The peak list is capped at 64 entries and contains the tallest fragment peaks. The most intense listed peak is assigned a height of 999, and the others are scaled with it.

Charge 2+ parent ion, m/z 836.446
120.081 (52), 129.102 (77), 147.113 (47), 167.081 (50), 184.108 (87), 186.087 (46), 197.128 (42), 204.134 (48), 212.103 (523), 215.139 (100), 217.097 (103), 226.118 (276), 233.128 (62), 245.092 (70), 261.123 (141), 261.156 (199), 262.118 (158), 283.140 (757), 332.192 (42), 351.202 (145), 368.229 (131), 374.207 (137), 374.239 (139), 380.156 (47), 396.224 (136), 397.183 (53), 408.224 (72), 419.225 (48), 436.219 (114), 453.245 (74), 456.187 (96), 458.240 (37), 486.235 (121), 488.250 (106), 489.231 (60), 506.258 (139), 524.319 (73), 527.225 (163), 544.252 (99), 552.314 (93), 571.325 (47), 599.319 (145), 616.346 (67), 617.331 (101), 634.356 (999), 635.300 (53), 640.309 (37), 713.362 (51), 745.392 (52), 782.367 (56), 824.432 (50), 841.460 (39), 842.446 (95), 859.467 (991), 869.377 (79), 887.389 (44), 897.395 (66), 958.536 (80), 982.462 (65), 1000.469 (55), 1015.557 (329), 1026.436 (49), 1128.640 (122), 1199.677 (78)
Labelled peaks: 120.081 = immonium F; 129.102 = y(1)-H2O; 147.113 = y(1); 184.108 = internal NP-CO; 186.087 = internal NA; 197.128 = internal VP; 212.103 = internal NP; 226.118 = internal PQ; 233.128 = internal PY-CO; 245.092 = b(2)-NH3; 261.123 = internal PY; 261.156 = y(2); 262.118 = b(2); 283.140 = internal PNA; 374.207 = internal PYL; 374.239 = y(3); 396.224 = internal PNAI; 397.183 = internal NPNA; 453.245 = internal PNAIG; 456.187 = b(4)-NH3; 486.235 = internal PQPY; 488.250 = internal PYLN; 527.225 = b(5)-NH3; 544.252 = b(5); 552.314 = internal PNAIGV; 599.319 = internal PQPYL; 617.331 = y(5)-NH3; 634.356 = y(5); 640.309 = b(6)-NH3; 713.362 = internal PQPYLN; 745.392 = y(6)-NH3; 842.446 = y(7)-NH3; 859.467 = y(7); 958.536 = y(8); 1015.557 = y(9); 1128.640 = y(10); 1199.677 = y(11)
Peptide matches:
1. FNPNAIGVPQPYLNK, probability 0.99
Chemical formula: C78H118N20O21
Share of listed intensity explained: 78%
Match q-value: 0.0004
From protein: Cartilage intermediate layer protein 1 (CILP, O75339)
Position in protein: 842-856
Precursor neutral mass: 1670.877 Da
Order taken from the database: F1-N2, P3-N4, P9-Q10, P11-Y12

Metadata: The sample was sourced from Homo sapiens. Experimental condition: material: annulus fibrosus; treatment: ex vivo explant culture with heavy arginine and lysine in hypoxia (1% oxygen); time: 7 days; medium: arginine- and lysine-free alpha-MEM with 10% dialysed FBS, Arg6 and Lys4. Enzymatic digestion was performed using trypsin. The instrument in this experiment was Orbitrap Fusion Lumos; ions were fragmented by HCD.